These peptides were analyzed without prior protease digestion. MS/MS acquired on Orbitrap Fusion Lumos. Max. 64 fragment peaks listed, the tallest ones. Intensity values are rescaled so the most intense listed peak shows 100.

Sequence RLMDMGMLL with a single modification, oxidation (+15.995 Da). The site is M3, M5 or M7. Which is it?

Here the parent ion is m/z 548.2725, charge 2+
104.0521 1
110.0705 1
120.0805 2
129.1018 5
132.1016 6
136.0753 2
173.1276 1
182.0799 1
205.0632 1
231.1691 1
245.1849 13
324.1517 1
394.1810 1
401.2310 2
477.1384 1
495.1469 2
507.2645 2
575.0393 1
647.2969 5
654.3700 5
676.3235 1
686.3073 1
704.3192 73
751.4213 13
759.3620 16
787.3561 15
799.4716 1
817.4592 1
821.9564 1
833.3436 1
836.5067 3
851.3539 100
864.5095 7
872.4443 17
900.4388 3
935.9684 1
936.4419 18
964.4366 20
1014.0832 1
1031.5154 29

Agreement with b5++ at 324.1517, b5 at 647.2969 and b6 at 704.3192 is found for M7 but not for M5. It is M7, and not M3, that fits b3 at 401.2310, b5 at 647.2969 and b6 at 704.3192. The site of modification is M7; the peptide is RLMDMGM(+15.99)LL.

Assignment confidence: 99%
Identified fragments: b7 at 851.3539, b6 at 704.3192, b8 at 964.4366, a8 at 936.4419, b7-CH4SO at 787.3561, y2 at 245.1849, y1 at 132.1016, b5 at 647.2969, b8-CH4SO at 900.4388, b3 at 401.2310, b7-H2O at 833.3436, a6 at 676.3235, b6-H2O at 686.3073, immonium M at 104.0521, int(GM(+15.99)) at 205.0632, b5++ at 324.1517